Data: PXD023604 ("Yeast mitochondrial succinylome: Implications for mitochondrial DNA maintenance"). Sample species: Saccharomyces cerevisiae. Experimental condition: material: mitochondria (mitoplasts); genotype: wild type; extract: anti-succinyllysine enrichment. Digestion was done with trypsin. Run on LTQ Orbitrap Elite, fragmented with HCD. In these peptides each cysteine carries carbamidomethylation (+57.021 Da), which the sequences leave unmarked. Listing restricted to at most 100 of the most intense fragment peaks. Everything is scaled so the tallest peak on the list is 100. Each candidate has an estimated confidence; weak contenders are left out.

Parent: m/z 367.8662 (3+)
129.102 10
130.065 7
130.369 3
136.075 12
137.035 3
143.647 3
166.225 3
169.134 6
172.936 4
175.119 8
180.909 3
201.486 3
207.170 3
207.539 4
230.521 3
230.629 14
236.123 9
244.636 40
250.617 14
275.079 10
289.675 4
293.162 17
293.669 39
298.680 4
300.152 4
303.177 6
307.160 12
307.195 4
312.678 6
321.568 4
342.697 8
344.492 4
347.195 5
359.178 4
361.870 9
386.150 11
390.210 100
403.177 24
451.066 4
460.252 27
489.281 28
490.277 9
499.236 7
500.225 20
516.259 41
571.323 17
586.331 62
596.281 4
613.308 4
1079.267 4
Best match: CNKIPVSQR
Posterior probability: 0.99
PTMs: only the fixed ones | Molecular formula: C45H80N16O14S | Calculated monoisotopic mass: 1100.5761 Da | Share of listed intensity explained: 54% | Bond coverage: 7 of 8 | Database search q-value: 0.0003 | Protein match: 2-isopropylmalate synthase (LEU4, P06208) | Organism: Saccharomyces cerevisiae | Order not shown by the fragments: C1-N2
Interpreted peaks: 175.119 y(1) | 275.079 b(2) | 293.669 y(5)^2 | 303.177 y(2) | 307.160 b(5)^2 | 386.150 b(3)-17 | 390.210 y(3) | 403.177 b(3) | 489.281 y(4) | 499.236 b(4)-17 | 516.259 b(4) | 586.331 y(5) | 596.281 b(5)-17 | 613.308 b(5)